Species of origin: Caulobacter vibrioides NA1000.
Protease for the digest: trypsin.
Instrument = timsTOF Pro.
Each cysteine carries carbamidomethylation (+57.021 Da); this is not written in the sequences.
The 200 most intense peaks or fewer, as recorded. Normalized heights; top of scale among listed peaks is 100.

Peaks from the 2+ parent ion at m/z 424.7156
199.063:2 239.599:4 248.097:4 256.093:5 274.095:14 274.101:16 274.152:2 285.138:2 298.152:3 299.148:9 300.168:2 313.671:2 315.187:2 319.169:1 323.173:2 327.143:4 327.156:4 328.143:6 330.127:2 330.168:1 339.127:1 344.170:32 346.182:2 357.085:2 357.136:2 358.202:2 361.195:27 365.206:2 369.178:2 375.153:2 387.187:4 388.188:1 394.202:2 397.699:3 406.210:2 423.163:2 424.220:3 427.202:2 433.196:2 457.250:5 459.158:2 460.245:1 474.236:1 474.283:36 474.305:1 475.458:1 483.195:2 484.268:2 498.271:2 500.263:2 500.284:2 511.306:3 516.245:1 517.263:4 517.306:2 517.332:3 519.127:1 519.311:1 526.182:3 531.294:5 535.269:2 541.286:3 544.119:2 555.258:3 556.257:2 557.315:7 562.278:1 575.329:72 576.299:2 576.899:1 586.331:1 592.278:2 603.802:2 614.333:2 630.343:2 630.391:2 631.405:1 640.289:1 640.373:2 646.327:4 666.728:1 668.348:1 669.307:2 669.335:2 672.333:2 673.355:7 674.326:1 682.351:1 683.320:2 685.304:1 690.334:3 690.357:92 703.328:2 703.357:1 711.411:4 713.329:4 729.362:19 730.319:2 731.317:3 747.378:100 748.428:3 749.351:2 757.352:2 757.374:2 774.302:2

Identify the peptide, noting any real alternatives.
TGDTIWR (confidence 0.99)

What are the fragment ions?
b3-H2O = 256.093 | b3 = 274.101 | int. IW = 300.168 | int. DTI = 330.168 | y2-NH3 = 344.170 | b4-H2O = 357.136 | y2 = 361.195 | b4 = 375.153 | int. GDTI = 387.187 | int. GDTI M+1 = 388.188 | y3-NH3 = 457.250 | y3 = 474.283 | int. DTIW = 516.245 | y4-H2O = 557.315 | y4 = 575.329 | y5-H2O = 672.333 | b6 = 674.326 | y5 = 690.357 | y6-H2O = 729.362 | y6 = 747.378

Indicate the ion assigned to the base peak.
The peak at m/z 747.378 is the ion y6, which here means the last 6 residues (GDTIWR), charge 1+.

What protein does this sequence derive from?
Beta-barrel assembly machine (BAM) protein BamB (bamB, A0A0H3C8T6), residues 147 to 153.

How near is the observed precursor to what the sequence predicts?
The expected m/z is 424.7167, making the error -2.6 ppm.

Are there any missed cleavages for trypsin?
None present.